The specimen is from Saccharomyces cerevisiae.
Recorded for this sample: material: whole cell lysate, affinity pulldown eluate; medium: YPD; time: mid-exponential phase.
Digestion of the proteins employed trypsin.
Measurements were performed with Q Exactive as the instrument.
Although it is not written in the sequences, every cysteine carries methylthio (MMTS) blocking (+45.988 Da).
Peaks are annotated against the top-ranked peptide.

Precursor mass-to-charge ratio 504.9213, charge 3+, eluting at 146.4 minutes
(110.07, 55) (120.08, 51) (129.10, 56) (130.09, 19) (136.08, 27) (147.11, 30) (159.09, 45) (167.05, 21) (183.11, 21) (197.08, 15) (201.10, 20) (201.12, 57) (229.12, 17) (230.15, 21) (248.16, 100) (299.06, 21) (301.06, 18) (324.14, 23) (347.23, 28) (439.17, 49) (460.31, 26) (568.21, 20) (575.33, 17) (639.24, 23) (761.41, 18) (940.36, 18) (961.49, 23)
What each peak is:
m/z 147.11: y1 +K
m/z 248.16: y2 +T
m/z 347.23: y3 +V
m/z 460.31: y4 +I
m/z 575.33: y5 +D
m/z 761.41: y6 +W
m/z 961.49: y8 +EA
m/z 229.12: b2 +LD
m/z 129.10: y1-H2O
m/z 130.09: y1-NH3
m/z 230.15: y2-H2O
m/z 201.12: a2
m/z 324.14: WH internal
m/z 439.17: DWH internal
m/z 568.21: DWHE internal
m/z 110.07: imm(H)
m/z 159.09: imm(W)
Peptide: LDWHEAWDIVTK
Match confidence: 0.99
Modified residues: none; Error: +0.8 ppm; Share of listed intensity explained: 72%; Bond coverage: 8 of 11; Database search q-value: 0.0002; From protein: Glycogen phosphorylase (GPH1, P06738); Protein positions: 410-421; Protein's organism: Saccharomyces cerevisiae; Residues whose order the peaks leave open: L1-D2, W3-H4, E5-A6